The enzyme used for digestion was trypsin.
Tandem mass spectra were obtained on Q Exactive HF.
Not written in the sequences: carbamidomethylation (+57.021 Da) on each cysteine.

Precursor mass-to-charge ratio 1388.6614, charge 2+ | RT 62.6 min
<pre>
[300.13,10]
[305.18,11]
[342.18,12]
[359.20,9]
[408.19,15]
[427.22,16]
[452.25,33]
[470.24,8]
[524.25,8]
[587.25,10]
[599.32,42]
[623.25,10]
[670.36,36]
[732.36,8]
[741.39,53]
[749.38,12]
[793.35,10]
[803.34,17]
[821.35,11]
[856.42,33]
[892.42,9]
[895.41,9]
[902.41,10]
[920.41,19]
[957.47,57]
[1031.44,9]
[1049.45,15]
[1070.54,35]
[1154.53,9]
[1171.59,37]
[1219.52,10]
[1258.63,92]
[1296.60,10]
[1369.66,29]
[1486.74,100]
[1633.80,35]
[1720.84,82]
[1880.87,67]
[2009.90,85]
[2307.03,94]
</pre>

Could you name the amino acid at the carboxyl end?
Residue: lysine (K).

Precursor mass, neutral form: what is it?
Subtract 1.00728 from the m/z and multiply the result by 2: 2775.308 Da.

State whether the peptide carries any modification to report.
No, there is none to report.

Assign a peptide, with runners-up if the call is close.
GLNGQPTVECSFVESTLTDAAFFASK, 99%

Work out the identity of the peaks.
305.18 y3, 452.25 y4, 599.32 y5, 670.36 y6, 741.39 y7, 856.42 y8, 957.47 y9, 1070.54 y10, 1171.59 y11, 1258.63 y12, 1486.74 y14, 1633.80 y15, 1720.84 y16, 1880.87 y17, 2009.90 y18, 342.18 b4, 470.24 b5, 1369.66 y13-H2O, 2307.03 b22-H2O, 300.13 internal NGQ, 427.22 internal PTVE, 587.25 internal PTVEC

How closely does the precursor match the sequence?
Taking 1388.6604 as the calculated m/z, the error equals +0.8 ppm.

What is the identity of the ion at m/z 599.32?
Ion: y5. m/z: 599.32. Corresponds to the last 5 residues (FFASK), charge 1+.

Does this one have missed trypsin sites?
It has none.